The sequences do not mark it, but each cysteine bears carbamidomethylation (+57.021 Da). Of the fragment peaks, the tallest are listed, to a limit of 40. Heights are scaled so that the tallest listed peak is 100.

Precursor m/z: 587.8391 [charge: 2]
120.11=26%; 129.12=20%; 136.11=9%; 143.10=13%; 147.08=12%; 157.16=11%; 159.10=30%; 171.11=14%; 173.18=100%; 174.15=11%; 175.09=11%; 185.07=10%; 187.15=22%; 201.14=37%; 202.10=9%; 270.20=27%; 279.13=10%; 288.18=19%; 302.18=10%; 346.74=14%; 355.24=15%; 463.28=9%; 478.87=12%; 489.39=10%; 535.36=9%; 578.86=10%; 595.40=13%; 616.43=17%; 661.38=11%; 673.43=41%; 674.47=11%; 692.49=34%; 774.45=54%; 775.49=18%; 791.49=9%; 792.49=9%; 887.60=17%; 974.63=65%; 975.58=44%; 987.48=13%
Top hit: SISLTGPTTLGK
Probability: 0.99
Molecular formula: C51H91N13O18 | Theoretical neutral mass: 1173.6605 Da | Intensity explained: 61% | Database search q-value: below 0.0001 | Protein match: non-specific serine/threonine protein kinase (Nmar_1783, A9A3X9) | Species: Nitrosopumilus maritimus | Neutral mass: 1173.664 Da | Residues the ladder does not order: S1-I2, P7-G11
Assigned peaks:
120.11=26% = none; 129.12=20% = y1-H2O; 136.11=9% = none; 143.10=13% = none; 147.08=12% = y1; 157.16=11% = none; 159.10=30% = none; 171.11=14% = none; 173.18=100% = a2; 174.15=11% = none; 175.09=11% = none; 185.07=10% = none; 187.15=22% = y2-NH3; 201.14=37% = b2; 202.10=9% = none; 270.20=27% = b3-H2O; 279.13=10% = none; 288.18=19% = b3; 302.18=10% = none; 346.74=14% = none; 355.24=15% = none; 463.28=9% = none; 478.87=12% = none; 489.39=10% = none; 535.36=9% = none; 578.86=10% = precursor-H2O++; 595.40=13% = none; 616.43=17% = y6; 661.38=11% = none; 673.43=41% = y7; 674.47=11% = y7 isotope; 692.49=34% = none; 774.45=54% = y8; 775.49=18% = y8 isotope; 791.49=9% = none; 792.49=9% = none; 887.60=17% = y9; 974.63=65% = y10; 975.58=44% = y10 isotope; 987.48=13% = none

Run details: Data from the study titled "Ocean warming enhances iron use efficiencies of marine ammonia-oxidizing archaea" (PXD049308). Species: Nitrosopumilus maritimus SCM1. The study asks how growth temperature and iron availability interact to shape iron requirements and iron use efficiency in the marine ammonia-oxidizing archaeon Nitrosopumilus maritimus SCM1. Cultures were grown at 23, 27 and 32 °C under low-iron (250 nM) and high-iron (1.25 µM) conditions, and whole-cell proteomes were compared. Recorded for this sample: strain: SCM1; material: whole cells; medium: trace metal clean medium with 1 mM ammonia. The peptides come from proteins digested with trypsin. Analysis was carried out on Orbitrap Fusion. Fragment masses are of low resolution, good to about 0.5 m/z.